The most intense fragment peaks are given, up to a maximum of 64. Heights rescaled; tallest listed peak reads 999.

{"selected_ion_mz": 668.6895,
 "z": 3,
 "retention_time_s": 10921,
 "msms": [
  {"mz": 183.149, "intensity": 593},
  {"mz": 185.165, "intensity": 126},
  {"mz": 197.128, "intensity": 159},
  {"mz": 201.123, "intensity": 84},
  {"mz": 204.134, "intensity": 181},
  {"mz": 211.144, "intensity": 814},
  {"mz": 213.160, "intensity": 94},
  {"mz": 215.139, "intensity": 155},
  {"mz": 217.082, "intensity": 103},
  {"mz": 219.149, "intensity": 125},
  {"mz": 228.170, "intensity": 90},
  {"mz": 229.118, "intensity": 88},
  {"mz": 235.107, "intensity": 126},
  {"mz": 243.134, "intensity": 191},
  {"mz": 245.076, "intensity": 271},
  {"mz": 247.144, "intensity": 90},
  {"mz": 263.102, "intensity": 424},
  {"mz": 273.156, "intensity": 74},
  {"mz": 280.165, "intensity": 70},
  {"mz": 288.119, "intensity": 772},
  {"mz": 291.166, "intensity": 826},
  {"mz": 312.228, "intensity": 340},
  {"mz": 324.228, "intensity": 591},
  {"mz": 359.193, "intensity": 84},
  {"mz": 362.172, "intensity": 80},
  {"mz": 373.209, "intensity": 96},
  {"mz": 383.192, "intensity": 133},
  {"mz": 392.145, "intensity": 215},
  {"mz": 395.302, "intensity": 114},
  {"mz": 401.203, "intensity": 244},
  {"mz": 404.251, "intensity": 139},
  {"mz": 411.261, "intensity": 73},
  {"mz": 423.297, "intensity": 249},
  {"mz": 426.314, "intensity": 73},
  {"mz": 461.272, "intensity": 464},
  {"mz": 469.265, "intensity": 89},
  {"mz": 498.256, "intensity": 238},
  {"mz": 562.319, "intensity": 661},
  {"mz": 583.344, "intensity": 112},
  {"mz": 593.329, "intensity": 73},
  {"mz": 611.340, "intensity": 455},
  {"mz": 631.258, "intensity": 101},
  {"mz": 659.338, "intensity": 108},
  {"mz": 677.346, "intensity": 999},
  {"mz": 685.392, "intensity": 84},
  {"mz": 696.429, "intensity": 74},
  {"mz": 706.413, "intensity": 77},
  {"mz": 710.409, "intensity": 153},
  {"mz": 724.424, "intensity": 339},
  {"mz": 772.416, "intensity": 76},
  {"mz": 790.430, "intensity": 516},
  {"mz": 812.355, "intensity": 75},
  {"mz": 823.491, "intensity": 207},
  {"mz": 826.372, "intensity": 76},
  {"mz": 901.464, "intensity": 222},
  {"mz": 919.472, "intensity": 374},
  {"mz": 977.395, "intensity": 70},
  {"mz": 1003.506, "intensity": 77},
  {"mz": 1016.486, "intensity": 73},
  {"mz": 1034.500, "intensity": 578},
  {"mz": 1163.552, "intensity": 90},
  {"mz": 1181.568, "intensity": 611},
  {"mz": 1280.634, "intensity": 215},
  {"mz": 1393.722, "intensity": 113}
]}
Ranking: {"SAELPILVFDEIDTGISGK": "99%"}
Mods: none | Formula: C90H146N20O31 | Matched intensity: 90% | Cleavages seen: 15 of 18 | Species: Chlorobaculum tepidum | Measured neutral mass: 2003.047 Da
Identified fragments:
204.13: y_2
291.17: y_3
404.25: y_4
461.27: y_5
562.32: y_6
677.35: y_7
790.43: y_8
919.47: y_9
1034.50: y_10
1181.57: y_11
1280.63: y_12
1393.72: y_13
288.12: b_3
401.20: b_4
498.26: b_5
611.34: b_6
724.42: b_7
823.49: b_8
273.16: y_3-18
659.34: y_7-18
772.42: y_8-18
901.46: y_9-18
1016.49: y_10-18
1163.55: y_11-18
383.19: b_4-18
593.33: b_6-18
706.41: b_7-18
373.21: a_4
583.34: a_6
696.43: a_7
183.15: internal LP-28
185.17: internal LV-28
201.12: internal IS
211.14: internal LP
213.16: internal LV
215.14: internal EL-28
217.08: internal DT
219.15: internal VF-28
229.12: internal ID
235.11: internal FD-28
243.13: internal EL
245.08: internal DE
247.14: internal VF
263.10: internal FD
324.23: internal LPI
359.19: internal TGIS
362.17: internal VFD
392.15: internal FDE
423.30: internal PILV
685.39: internal PILVFD

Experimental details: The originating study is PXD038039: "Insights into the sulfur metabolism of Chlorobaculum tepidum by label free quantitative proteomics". Taxon: Chlorobaculum tepidum TLS. Conditions of this sample: material: whole cell lysate; time: 40 hours post incubation. The protein sample was treated with trypsin for digestion. Note that fragmentation was by HCD.